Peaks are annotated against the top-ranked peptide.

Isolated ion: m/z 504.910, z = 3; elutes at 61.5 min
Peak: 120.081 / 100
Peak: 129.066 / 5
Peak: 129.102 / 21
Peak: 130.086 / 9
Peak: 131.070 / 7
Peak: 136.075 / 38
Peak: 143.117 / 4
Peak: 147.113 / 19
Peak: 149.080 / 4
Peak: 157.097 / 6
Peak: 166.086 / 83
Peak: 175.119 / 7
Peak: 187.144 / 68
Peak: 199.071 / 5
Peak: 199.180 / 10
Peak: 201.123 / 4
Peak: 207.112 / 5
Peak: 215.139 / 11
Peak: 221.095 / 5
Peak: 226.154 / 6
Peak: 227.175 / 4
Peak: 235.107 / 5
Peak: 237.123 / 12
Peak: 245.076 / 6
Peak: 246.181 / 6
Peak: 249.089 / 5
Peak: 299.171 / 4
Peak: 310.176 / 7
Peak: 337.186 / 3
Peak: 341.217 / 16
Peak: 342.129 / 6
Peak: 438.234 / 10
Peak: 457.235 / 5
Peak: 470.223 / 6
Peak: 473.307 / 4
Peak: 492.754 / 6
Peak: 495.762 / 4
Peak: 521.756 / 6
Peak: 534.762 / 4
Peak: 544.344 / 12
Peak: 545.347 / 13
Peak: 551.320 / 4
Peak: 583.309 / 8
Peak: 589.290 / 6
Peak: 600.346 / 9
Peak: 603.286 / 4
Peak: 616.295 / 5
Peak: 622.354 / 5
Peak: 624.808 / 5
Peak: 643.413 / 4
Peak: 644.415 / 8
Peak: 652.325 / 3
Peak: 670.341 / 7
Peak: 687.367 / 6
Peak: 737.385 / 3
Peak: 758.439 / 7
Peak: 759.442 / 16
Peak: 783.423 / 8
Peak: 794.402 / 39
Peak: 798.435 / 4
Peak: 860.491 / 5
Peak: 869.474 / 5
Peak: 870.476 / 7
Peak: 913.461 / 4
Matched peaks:
- 166.086: y_1
- 237.123: y_2
- 226.154: b_2
- 470.223: b_4
- 583.309: b_5
- 670.341: b_6
- 798.435: b_7
- 913.461: b_8
- 457.235: b_8 2+
- 521.756: b_9 2+
- 603.286: b_10 2+
- 337.186: b_3-H2O
- 652.325: b_6-H2O
- 342.129: int(PED)
- 120.081: immonium F
- 136.075: immonium Y
Putative peptide: KPEDISKDEYAAF (prob. 99%)
Modifications: none | Elemental formula: C68H101N15O24 | Theoretical neutral mass: 1511.7144 Da | Share of listed intensity explained: 40% | Bond coverage: 10 of 12 | Peptide ends: one end was not made by the enzyme | Stretches of unproven order: K1-P2, E3-D4

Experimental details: Biological source: Marchantia polymorpha. The enzyme used for digestion was trypsin. Mass spectrometer: Orbitrap Exploris 480. Fragmentation method: HCD.